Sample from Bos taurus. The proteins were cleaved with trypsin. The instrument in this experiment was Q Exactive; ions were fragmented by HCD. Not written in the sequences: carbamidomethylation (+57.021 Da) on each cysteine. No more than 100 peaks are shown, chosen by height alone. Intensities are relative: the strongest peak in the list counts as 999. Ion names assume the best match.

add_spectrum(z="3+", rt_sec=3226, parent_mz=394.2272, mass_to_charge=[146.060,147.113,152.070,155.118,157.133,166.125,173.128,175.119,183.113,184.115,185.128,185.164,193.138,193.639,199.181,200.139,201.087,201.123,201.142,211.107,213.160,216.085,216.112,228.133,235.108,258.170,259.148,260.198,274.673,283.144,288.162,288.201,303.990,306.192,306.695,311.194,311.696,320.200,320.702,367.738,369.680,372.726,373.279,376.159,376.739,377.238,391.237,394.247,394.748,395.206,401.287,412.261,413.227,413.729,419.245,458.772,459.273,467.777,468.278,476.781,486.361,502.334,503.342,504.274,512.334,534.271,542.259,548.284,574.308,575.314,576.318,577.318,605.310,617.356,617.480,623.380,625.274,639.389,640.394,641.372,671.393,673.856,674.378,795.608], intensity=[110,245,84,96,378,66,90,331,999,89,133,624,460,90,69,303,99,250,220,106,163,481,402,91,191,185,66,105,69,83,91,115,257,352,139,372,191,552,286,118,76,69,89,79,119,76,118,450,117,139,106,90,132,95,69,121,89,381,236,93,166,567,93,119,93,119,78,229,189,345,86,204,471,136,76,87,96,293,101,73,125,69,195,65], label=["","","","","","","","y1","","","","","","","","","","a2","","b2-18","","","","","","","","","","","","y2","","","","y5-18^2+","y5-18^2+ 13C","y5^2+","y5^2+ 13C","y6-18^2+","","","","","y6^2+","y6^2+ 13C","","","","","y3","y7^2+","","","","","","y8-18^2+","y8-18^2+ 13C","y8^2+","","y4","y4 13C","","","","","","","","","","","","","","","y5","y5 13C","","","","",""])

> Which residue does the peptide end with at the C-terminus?
Arginine (R).

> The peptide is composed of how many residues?
10 residues.

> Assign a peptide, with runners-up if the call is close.
EVEAIHTILR
Probability: 99%

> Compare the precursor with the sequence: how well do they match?
The m/z should be 394.2277 in theory, so the error is -1.2 ppm.

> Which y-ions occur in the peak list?
y1, y2, y3, y4, y5, y6, y7 and y8.